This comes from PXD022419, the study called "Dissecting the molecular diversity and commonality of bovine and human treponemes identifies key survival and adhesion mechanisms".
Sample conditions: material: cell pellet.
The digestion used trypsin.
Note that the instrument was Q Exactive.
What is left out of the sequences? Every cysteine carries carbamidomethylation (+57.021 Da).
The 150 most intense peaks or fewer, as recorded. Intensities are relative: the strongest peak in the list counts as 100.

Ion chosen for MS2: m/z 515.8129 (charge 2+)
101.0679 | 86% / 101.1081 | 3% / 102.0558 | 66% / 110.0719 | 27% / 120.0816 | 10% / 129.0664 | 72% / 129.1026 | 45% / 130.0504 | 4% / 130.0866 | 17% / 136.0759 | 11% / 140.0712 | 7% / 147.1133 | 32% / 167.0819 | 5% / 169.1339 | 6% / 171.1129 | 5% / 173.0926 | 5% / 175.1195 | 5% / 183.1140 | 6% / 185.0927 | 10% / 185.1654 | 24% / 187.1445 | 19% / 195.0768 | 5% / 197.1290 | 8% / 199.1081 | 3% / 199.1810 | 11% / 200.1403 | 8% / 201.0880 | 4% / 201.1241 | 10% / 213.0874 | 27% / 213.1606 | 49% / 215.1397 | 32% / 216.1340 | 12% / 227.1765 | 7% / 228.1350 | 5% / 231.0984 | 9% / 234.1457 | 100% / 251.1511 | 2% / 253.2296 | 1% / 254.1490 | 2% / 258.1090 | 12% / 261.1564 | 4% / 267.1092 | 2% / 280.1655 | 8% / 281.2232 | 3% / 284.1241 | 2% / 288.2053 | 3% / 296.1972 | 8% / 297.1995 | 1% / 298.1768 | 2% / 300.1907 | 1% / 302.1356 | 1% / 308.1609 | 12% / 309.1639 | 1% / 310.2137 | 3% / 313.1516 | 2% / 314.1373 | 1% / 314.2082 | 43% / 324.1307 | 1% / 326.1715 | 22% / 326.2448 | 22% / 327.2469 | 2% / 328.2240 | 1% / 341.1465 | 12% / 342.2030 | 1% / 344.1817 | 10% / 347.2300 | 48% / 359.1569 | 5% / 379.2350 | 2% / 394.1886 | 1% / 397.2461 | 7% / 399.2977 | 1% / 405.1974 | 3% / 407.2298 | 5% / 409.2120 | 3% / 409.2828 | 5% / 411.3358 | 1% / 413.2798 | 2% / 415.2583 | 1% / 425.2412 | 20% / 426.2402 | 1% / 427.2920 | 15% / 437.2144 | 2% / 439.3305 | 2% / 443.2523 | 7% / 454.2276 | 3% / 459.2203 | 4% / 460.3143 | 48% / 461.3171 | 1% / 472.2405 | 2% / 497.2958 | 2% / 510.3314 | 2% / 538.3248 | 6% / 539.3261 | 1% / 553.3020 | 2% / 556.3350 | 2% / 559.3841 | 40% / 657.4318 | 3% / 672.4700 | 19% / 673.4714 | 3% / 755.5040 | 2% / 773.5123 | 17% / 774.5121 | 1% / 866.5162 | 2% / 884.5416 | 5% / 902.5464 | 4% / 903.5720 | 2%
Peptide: GAETLVLISK (very high, 99%)
Mods: none
Error: +4.1 ppm
Explained intensity: 57%
Bonds covered: 8 of 9
From protein: Putative threonine synthase (FUT82_09745, A0A0B7GSZ3)
Position in protein: 375-384
Order taken from the database: G1-A2
Assigned peaks:
101.1081 Imm-K
102.0558 Imm-E
129.0664 b(2)
129.1026 y(1)-H2O
130.0866 y(1)-NH3
147.1133 y(1)
216.1340 y(2)-H2O
234.1457 y(2)
258.1090 b(3)
284.1241 internal AET-H2O
296.1972 internal TLV-H2O
297.1995 internal TLV-H2O M+1
302.1356 internal AET
314.2082 internal TLV
326.1715 internal ETL-H2O
326.2448 internal LVL
327.2469 internal LVL M+1
328.2240 y(6)-NH3²⁺
341.1465 b(4)-H2O
344.1817 internal ETL
347.2300 y(3)
359.1569 b(4)
413.2798 internal VLIS
427.2920 internal TLVL
439.3305 internal LVLI
443.2523 internal ETLV
454.2276 b(5)-H2O
460.3143 y(4)
461.3171 y(4) M+1
472.2405 b(5)
553.3020 b(6)-H2O
559.3841 y(5)
672.4700 y(6)
673.4714 y(6) M+1
755.5040 y(7)-H2O
773.5123 y(7)
774.5121 y(7) M+1
884.5416 y(8)-H2O